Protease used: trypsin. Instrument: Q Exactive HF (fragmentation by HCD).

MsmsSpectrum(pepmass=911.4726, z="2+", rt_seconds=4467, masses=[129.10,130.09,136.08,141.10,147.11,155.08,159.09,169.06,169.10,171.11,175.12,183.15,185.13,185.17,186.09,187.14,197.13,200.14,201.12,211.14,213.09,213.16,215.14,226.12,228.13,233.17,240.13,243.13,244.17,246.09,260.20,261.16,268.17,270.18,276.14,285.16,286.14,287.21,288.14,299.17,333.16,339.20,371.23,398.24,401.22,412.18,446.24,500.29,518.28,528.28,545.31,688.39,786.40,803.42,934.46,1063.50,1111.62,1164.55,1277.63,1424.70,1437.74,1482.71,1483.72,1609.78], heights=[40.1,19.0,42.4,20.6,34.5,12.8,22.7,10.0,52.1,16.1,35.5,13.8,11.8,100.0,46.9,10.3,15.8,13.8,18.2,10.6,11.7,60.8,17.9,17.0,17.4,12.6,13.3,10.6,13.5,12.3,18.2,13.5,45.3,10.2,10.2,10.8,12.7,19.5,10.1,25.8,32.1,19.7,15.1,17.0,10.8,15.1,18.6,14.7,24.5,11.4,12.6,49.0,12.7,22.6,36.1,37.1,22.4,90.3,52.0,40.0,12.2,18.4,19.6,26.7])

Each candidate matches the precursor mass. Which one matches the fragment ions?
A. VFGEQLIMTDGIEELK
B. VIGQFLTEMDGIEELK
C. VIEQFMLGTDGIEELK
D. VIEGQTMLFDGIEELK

The answer is B, VIGQFLTEMDGIEELK. Ion matches (b and y): 5 for A, 15 for B, 7 for C and 7 for D.

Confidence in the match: 0.99
What each peak is: a2 (185.17) | y10 (1164.55) | b2 (213.16) | y11 (1277.63) | y6 (688.39) | internal-GQ (186.09) | y1-H2O (129.10) | y12 (1424.70) | y9 (1063.50) | y8 (934.46) | y1 (147.11) | internal-GQF (333.16) | y14 (1609.78) | internal-IGQ (299.17) | y4 (518.28) | y7 (803.42) | y1-NH3 (130.09) | internal-IGQF (446.24) | y2 (260.20) | internal-LT (215.14) | b4 (398.24) | internal-IG (171.11) | internal-LT-H2O (197.13) | y3-H2O (371.23) | internal-FL (261.16) | internal-DGI (286.14) | y7-NH3 (786.40) | internal-FL-CO (233.17) | b5 (545.31) | b5-NH3 (528.28) | internal-IE (243.13) | internal-LT-CO (187.14) | internal-QF (276.14) | b3 (270.18)